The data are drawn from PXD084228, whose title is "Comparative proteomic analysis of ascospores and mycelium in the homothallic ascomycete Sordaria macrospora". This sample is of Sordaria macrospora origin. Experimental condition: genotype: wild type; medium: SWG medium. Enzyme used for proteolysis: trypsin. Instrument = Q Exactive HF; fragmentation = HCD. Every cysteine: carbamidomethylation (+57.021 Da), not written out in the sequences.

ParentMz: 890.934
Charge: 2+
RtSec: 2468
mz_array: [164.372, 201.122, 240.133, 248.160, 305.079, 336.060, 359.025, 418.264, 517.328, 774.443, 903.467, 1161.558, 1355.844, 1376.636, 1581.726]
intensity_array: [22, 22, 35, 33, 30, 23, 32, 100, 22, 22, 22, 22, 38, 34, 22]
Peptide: VTGFTNEEEEQVGLTK [0.99]
Modified residues: none
Chemical formula: C76H121N19O30
Calculated mass: 1779.8527 Da
Matched intensity: 65%
Backbone bonds with an ion: 8 of 15
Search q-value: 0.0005
Protein match: D-lactate dehydratase (SMACR_04729, A0A8S8ZJI7)
Protein positions: 164-179
Organism: Sordaria macrospora
Observed mass: 1779.853 Da
Ion assignments: 201.122: b2+, 240.133: b3-H2O+, 248.160: y2+, 418.264: y4+, 517.328: y5+, 774.443: y7+, 903.467: y8+, 1161.558: y10+, 1376.636: y12+